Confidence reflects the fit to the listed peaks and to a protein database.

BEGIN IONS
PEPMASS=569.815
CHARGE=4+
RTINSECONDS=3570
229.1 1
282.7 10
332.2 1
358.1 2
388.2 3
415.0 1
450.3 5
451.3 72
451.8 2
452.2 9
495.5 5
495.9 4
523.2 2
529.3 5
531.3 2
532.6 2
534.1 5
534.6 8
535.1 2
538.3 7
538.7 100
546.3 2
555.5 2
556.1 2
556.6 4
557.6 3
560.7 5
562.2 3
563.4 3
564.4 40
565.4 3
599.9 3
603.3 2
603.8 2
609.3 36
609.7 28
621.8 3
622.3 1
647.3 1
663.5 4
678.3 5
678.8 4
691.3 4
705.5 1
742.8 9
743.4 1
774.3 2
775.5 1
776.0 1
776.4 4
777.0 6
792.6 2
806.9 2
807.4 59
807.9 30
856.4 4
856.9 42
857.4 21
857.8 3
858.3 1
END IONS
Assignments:
451.3  y1
564.4  y2
282.7  y2^2
663.5  y3
691.3  b4
621.8  b8^2
678.3  b9^2
742.8  b10^2
807.4  b11^2
538.7  b11^3
856.9  b12^2
609.3  b13^3
565.4  y2+i
Best hit: [TMTpro]-AAEDHREEIEEVLK[TMTpro]
Posterior probability: 0.99
Mods: a TMTpro tag on the N-terminus and a TMTpro tag on K14
Calculated mass: 2275.2305 Da
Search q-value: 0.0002
Protein match: Cell division protein FtsZ (ftsZ, A0A291Q5K3)
Organism: Streptomyces formicae
Observed mass: 2275.231 Da

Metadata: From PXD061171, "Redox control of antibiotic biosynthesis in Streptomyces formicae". Organism(s): Streptomyces formicae. The proteins underwent trypsin digestion. Spectra were acquired by CID fragmentation; the instrument was Orbitrap Eclipse. Fragment m/z values are accurate only to about 0.5.